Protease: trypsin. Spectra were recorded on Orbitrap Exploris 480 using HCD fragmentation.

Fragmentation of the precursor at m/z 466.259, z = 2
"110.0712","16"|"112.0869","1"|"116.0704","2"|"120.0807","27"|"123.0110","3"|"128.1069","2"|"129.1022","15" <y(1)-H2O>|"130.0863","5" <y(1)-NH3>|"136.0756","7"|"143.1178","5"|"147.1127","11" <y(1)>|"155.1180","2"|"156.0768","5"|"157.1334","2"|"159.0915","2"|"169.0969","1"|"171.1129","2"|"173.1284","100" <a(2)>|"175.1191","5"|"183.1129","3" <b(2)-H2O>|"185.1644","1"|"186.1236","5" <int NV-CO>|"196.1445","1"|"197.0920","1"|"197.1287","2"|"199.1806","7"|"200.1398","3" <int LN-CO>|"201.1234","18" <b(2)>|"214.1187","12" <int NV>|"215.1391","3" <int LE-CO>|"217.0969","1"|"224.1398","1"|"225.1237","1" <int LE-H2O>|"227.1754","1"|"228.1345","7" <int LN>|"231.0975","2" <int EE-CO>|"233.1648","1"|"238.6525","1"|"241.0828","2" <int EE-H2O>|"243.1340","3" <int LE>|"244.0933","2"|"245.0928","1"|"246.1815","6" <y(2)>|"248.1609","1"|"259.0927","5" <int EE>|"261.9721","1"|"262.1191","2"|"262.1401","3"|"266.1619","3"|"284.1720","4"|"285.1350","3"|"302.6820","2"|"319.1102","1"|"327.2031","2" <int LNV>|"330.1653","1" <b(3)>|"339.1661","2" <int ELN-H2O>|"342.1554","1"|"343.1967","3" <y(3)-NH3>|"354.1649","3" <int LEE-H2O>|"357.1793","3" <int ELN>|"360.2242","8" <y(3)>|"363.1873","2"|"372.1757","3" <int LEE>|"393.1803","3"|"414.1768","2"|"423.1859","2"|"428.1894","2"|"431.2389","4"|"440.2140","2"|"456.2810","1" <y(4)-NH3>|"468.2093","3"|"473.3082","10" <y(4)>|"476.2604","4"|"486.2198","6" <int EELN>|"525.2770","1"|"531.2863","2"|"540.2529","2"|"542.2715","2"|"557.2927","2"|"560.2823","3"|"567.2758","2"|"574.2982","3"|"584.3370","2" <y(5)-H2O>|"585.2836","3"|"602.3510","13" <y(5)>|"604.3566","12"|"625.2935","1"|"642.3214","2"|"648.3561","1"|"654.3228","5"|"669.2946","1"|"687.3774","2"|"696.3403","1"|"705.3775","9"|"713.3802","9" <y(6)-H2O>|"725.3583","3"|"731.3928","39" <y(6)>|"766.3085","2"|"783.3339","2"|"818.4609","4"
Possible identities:
#1 SLEELNVK (99%)
Elemental formula: C40H70N10O15 | Calculated monoisotopic mass: 930.5022 Da | Share of listed intensity explained: 59% | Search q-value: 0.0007 | Residues whose order the peaks leave open: S1-L2